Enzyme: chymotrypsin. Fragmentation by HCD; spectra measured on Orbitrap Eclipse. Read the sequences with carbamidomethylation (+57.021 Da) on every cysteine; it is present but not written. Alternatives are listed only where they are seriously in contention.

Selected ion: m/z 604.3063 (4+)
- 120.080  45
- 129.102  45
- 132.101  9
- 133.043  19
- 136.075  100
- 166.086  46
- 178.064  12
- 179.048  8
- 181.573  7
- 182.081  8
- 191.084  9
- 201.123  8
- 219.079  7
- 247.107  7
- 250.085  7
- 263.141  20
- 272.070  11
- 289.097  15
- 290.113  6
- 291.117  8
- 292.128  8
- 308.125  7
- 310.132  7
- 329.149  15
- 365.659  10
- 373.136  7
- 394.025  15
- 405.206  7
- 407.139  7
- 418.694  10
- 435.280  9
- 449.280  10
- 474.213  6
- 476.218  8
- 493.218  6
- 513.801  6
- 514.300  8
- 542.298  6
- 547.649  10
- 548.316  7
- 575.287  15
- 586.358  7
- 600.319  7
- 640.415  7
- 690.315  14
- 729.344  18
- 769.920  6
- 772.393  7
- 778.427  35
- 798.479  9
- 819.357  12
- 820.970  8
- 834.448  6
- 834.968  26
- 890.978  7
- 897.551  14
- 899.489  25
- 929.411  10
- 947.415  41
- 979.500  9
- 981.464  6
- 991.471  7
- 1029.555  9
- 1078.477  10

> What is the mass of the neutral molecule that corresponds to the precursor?
The expression (m/z − 1.00728) × 4 evaluates to 2413.196 Da.

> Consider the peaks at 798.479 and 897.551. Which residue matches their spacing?
The spacing comes out at 99.072. That corresponds to valine (V), residue mass 99.068.

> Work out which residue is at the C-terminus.
Phenylalanine (F)

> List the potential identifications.
VKKGQVTGVETDKGQIECQYF (99%)

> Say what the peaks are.
y1 +F 166.086, y2 +Y 329.149, b6 640.415, b8 +TG 798.479, b9 +V 897.551, b9++ 449.280, b10++ +E 513.801, b15++ 778.427, b16++ +I 834.968, b17++ +E 899.489, b18++ +C 979.500, b17-NH3++ 890.978, int VT 201.123, int CQ 289.097, int QY 292.128, imm(F) 120.080, imm(C(cam)) 133.043, imm(Y) 136.075, b10++ isotope 514.300

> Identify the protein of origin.
Pyruvate dehydrogenase phosphatase regulatory subunit, mitochondrial (PDPR, Q8NCN5), residues 217 to 237.